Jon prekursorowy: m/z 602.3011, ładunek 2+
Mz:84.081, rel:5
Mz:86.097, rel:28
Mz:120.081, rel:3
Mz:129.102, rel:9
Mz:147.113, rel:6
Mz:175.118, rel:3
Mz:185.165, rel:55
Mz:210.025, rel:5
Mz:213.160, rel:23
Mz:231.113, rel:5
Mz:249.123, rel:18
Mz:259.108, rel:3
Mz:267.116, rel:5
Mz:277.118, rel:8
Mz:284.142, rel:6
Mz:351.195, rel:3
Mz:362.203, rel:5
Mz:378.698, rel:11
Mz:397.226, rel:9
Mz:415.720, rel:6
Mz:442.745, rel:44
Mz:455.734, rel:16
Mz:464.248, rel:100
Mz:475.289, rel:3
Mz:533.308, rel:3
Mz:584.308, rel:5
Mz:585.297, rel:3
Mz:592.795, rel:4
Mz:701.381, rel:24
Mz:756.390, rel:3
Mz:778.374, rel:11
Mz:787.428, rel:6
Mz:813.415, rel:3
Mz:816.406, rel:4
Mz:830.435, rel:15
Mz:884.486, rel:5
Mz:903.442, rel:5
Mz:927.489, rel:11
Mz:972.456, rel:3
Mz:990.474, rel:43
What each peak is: 84.081 [immonium K-NH3], 120.081 [immonium F], 129.102 [y1-H2O], 147.113 [y1], 249.123 [a2], 259.108 [b2-H2O], 277.118 [b2], 415.720 [y8(2+)], 455.734 [y9-NH3(2+)], 464.248 [y9(2+)], 533.308 [y5], 813.415 [y8-NH3], 830.435 [y8], 927.489 [y9]
Sequences that fit:
1. EFPPAEAGSK[+43.0058]K 35%

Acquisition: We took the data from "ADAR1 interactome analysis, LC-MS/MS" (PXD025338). Sample origin: Homo sapiens. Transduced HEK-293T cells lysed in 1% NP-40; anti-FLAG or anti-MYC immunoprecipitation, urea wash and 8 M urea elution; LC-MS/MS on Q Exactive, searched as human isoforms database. Experimental condition: strain: HEK-293T; material: cells. The digestion used trypsin. Tandem mass spectra were obtained on Q Exactive by means of HCD fragmentation.